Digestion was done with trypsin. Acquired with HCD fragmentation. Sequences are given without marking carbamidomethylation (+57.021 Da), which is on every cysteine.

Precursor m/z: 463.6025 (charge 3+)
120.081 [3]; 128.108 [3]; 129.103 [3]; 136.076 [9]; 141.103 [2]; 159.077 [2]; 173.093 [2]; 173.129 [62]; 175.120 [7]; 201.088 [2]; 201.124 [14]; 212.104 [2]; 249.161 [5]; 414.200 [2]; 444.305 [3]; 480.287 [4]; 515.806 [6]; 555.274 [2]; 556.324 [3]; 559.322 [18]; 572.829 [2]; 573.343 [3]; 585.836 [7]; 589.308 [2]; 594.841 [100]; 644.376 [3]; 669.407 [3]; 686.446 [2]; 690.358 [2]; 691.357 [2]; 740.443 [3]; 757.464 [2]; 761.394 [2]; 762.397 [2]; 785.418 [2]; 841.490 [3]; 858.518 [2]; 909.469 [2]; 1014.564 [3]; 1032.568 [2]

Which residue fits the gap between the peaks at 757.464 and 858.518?
The difference is 101.054, which corresponds to threonine (T), residue mass 101.048.

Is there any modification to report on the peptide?
No.

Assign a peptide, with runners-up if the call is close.
TVASATTAIEIRR, probability 99%

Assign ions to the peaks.
594.841 y11^2+, 173.129 a2, 559.322 y10^2+, 201.124 b2, 585.836 y11-H2O^2+, 175.120 y1, 515.806 y9^2+, 480.287 y8^2+, 669.407 y5-NH3, 644.376 y12^2+, 444.305 y3, 740.443 y6-NH3, 841.490 y7-NH3, 556.324 y4-NH3, 573.343 y4, 173.093 internal-AT, 159.077 internal-AS, 757.464 y6, 858.518 y7